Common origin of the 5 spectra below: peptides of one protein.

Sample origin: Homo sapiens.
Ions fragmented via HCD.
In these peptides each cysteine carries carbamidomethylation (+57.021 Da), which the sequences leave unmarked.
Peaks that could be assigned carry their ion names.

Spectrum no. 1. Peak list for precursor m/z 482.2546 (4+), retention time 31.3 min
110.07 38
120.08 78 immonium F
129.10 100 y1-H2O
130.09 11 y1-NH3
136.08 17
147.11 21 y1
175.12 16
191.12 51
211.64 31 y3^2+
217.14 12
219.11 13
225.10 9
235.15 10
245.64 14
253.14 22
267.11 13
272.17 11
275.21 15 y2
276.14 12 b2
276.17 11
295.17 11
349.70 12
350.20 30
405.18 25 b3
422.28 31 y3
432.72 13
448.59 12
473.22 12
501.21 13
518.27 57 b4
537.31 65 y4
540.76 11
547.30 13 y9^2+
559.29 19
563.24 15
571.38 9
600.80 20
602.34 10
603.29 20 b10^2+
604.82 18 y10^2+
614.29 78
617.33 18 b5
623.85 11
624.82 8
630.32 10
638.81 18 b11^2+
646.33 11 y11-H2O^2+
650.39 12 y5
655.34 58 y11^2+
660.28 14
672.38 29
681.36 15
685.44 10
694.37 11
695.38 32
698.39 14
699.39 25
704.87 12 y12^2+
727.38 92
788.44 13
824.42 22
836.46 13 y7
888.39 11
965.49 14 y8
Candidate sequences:
1. M[Oxidation]KEIVTDKEDALDFKK	secure, 99%

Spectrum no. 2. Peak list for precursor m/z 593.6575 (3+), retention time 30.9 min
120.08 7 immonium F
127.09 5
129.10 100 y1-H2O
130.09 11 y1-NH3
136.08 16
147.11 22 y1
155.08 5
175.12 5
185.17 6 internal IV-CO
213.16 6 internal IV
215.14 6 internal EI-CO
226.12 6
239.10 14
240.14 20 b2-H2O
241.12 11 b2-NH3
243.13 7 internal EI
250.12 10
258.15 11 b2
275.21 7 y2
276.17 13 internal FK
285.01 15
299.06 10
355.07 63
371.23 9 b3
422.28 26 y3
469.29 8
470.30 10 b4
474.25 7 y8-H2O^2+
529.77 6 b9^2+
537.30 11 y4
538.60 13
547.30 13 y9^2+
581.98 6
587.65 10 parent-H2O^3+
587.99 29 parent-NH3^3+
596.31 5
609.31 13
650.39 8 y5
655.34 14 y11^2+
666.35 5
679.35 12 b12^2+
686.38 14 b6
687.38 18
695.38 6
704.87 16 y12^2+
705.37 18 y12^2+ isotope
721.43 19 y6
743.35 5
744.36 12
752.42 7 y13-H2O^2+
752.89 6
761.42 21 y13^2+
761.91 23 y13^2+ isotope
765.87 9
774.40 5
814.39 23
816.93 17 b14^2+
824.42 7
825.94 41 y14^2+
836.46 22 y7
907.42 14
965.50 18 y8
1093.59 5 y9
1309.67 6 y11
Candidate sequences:
1. KEIVTDKEDALDFKK	secure, 99%

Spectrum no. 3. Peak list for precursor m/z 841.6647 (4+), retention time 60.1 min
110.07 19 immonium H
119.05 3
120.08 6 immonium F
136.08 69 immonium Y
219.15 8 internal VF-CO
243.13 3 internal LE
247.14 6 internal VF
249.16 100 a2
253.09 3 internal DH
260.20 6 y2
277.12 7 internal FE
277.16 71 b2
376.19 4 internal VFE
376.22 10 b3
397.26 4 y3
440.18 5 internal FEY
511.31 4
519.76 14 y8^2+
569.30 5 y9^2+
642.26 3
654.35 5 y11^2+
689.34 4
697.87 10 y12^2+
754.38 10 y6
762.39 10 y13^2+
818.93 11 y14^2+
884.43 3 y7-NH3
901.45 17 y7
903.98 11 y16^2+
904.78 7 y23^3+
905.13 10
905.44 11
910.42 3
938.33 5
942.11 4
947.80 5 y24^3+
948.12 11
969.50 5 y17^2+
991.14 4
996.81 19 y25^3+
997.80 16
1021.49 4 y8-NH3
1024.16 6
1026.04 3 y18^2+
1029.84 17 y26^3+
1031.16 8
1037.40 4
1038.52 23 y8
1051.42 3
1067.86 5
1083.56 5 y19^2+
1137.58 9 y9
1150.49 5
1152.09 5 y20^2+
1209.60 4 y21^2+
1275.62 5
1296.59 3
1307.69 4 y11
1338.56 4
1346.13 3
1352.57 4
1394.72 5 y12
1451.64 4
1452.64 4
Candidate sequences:
1. YLVFEYMDHDLMGLLESGLVHFNENHIK	secure, 99%

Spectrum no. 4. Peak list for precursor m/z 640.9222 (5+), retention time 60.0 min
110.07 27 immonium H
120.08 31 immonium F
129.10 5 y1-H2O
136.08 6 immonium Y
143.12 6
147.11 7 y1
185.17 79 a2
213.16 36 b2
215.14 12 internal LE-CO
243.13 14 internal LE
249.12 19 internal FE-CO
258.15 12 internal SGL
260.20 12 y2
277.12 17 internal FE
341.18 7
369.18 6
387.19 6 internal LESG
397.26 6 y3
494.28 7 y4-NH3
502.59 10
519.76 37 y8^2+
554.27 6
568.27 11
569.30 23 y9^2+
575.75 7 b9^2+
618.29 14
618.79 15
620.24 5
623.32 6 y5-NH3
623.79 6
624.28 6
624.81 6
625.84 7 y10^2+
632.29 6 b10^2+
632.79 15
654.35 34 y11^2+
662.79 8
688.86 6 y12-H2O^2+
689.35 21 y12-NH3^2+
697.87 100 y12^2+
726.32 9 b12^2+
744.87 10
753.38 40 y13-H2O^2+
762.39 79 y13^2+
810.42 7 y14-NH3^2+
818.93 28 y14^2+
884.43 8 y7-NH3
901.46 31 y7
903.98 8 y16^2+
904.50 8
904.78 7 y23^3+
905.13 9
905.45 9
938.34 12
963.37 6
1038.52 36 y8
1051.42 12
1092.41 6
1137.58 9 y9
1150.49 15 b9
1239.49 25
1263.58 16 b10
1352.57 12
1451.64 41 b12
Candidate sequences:
1. LVFEYMDHDLMGLLESGLVHFNENHIK	secure, 99%

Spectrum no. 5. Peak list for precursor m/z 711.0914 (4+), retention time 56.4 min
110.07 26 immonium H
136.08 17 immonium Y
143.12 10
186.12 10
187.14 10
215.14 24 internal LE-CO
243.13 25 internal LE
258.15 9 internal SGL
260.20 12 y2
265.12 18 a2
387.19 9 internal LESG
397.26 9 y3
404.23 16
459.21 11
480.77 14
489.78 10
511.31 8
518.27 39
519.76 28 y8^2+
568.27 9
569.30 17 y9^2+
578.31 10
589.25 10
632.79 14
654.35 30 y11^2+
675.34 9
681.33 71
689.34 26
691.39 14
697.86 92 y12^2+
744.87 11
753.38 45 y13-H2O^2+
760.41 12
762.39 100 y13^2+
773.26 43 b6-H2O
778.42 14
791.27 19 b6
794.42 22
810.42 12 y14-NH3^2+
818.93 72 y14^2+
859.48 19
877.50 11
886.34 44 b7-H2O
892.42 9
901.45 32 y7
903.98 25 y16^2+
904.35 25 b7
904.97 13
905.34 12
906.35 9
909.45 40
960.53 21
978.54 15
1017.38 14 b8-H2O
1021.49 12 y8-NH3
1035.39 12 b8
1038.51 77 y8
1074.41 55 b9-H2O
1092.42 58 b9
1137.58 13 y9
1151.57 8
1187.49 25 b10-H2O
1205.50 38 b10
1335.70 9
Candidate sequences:
1. EYMDHDLMGLLESGLVHFNENHIK	secure, 99%

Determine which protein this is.
Cyclin-dependent kinase 13 (CDK13, Q14004).